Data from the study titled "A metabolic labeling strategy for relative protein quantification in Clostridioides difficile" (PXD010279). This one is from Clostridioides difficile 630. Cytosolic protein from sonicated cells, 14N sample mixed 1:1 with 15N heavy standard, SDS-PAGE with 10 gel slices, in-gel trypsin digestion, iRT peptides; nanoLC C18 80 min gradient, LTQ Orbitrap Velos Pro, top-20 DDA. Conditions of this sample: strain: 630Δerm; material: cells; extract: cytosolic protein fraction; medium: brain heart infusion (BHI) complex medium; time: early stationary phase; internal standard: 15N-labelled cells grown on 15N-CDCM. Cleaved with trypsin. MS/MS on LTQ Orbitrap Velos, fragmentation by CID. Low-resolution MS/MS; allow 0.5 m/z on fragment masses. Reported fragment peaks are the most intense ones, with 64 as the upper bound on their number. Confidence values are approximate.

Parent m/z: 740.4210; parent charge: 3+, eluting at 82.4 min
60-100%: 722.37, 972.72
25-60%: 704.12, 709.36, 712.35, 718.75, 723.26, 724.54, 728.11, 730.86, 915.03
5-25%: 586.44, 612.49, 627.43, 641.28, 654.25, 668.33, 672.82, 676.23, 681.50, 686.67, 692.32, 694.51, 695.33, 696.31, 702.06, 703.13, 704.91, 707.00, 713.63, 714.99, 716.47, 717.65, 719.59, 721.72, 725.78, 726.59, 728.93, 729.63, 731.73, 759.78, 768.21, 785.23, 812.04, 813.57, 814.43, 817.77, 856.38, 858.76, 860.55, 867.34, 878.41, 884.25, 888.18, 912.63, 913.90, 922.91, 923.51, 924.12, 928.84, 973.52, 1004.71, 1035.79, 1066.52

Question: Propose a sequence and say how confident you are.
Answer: FKVEFNDADKLVQVVQVIK
Match confidence: high, 99%
Other candidates: nothing close

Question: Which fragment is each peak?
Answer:
| m/z | ion |
|---|---|
| 586.44 | y5 |
| 704.12 | b12^2 |
| 728.11 | y13^2 |
| 785.23 | y14^2 |
| 813.57 | y7 |
| 912.63 | y8 |
| 972.72 | y17^2 |
| 1066.52 | b9 |

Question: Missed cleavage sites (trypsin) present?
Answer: 2 found, after K2 and K10.